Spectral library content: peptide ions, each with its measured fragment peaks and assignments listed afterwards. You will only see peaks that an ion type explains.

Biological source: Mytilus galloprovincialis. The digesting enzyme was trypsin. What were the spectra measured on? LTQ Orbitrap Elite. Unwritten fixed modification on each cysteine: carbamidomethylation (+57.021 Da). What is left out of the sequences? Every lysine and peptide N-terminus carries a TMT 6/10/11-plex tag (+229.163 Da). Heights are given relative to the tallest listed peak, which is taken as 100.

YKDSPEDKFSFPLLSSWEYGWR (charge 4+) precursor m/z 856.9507
120.080 7 Imm-F
175.118 9 y1
183.149 4 PL-CO internal
211.143 8 PL internal
230.169 27 whole tag
344.170 7 y2-NH3
490.189 5 SSWE internal
564.257 5 y4-NH3
581.281 19 y4
707.385 7 DKFS internal
710.324 10 y5
865.514 22 b3
896.400 20 y6
983.430 25 y7
1070.467 89 y8
1183.546 45 y9
1296.632 24 y10
1393.684 100 y11
1540.743 20 y12
Match probability: 99%

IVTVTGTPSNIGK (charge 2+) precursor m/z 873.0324
230.170 100 whole tag
299.134 10 PSN internal
315.259 48 a1
343.254 66 b1
376.276 19 y1
412.219 4 PSNI internal
414.328 9 a2
433.297 41 y2
442.322 49 b2
515.374 3 a3
525.360 8 b3-H2O
543.370 52 b3
546.380 20 y3
614.443 9 a4
624.428 11 b4-H2O
642.438 28 b4
660.422 10 y4
715.489 3 a5
743.486 21 b5
747.457 5 y5
782.496 5 b6-H2O
800.506 22 b6
826.497 3 y6-H2O
844.508 92 y6
883.548 4 b7-H2O
901.553 38 b7
945.551 4 y7
1002.578 30 y8
1103.623 36 y9
1181.665 4 b10-H2O
1199.675 8 b10
1202.693 19 y10
1303.737 29 y11
1402.809 14 y12
Match probability: 99%

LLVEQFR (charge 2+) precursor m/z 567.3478
101.071 10 Imm-Q
102.055 7 Imm-E
112.088 6 Imm-R-NH3
120.081 37 Imm-F
158.093 21 y1-NH3
175.119 42 y1
230.171 100 whole tag
305.161 18 y2-NH3
315.259 21 a1
322.189 7 y2
342.205 6 LVE internal
343.255 37 b1
433.221 6 y3-NH3
450.245 25 y3
456.339 59 b2
555.407 53 b3
579.292 15 y4
656.457 9 a4
678.356 25 y5
684.450 59 b4
791.443 36 y6
812.507 30 b5
Match probability: 99%